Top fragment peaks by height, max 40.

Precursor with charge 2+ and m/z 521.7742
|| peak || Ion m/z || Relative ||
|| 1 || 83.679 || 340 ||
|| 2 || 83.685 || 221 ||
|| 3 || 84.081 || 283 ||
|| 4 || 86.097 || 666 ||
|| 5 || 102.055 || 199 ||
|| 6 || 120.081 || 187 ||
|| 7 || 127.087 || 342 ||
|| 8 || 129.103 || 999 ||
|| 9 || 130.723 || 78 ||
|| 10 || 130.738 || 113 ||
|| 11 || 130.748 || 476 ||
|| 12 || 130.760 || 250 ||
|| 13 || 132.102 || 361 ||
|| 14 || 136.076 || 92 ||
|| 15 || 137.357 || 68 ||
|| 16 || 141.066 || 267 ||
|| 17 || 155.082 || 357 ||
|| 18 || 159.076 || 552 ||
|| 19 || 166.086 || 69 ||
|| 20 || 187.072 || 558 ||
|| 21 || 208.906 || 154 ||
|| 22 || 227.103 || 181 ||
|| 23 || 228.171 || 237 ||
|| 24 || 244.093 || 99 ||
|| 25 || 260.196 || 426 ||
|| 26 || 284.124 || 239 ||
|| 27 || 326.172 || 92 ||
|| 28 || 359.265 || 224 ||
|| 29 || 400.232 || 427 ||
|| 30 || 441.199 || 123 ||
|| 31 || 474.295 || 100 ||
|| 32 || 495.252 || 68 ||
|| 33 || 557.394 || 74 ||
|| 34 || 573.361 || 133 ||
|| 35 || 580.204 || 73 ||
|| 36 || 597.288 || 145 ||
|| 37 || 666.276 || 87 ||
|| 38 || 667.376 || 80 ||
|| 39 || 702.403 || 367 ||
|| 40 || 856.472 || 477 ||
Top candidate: GEGPEVDVKL - 0.99
PTMs: none | Chemical formula: C45H75N11O17 | Monoisotopic mass: 1041.5342 Da | Error: -0.4 ppm | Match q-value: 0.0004 | Source protein: Neuroblast differentiation-associated protein AHNAK (AHNAK, Q09666) | Location: 1397-1406 | Precursor neutral mass: 1041.534 Da | Order not fixed by the main ion series: G1-E2
Peak labels:
86.10,imm(L/I)
187.07,b2
159.08,a2
856.47,y8
400.23,y7²⁺
260.20,y2
702.40,y6
132.10,y1
155.08,internal-GP
127.09,internal-GP-CO
84.08,imm(K-NH3)
284.12,internal-EGP
228.17,internal-VK
359.27,y3
102.06,imm(E)
227.10,internal-PE
573.36,y5
441.20,internal-PEVD
474.30,y4
244.09,b3
326.17,internal-PEV
666.28,b7-H2O

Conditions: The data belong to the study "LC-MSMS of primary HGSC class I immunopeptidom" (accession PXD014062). Organism: Homo sapiens. The sample: material: ovarian tumor tissue; clinical group: high-grade serous ovarian carcinoma; extract: MHC class I immunoprecipitated peptides (W6/32). These peptides were analyzed without prior protease digestion. Instrument for these spectra: Q Exactive HF.